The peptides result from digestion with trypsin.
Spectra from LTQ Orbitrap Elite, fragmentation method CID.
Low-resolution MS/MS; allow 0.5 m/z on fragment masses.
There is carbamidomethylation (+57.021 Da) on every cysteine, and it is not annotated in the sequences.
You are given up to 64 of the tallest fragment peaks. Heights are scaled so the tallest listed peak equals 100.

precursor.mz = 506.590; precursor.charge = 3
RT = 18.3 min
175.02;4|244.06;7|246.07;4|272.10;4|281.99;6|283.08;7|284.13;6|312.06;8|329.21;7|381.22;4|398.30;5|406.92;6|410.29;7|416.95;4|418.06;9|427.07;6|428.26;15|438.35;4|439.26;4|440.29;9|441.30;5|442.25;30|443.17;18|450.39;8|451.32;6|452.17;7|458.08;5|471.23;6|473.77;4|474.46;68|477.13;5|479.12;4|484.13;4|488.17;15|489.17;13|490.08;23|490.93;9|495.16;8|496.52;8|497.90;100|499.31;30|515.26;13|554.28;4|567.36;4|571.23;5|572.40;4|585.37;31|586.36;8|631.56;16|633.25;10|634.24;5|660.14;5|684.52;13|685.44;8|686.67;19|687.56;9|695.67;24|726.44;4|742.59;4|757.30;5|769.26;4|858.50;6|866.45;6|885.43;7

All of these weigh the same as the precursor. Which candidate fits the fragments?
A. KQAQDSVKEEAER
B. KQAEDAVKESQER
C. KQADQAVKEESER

A, which is KQAQDSVKEEAER.

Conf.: 99%
Annotated peaks: y1 175.02; y5 633.25; y6 2+ 381.22; y8 2+ 474.46; y11 2+ 631.56; y12 2+ 695.67; b5 571.23; b7 757.30; b8 885.43; b4-NH3 439.26; b5-NH3 554.28; a4 428.26; y5 iso1 634.24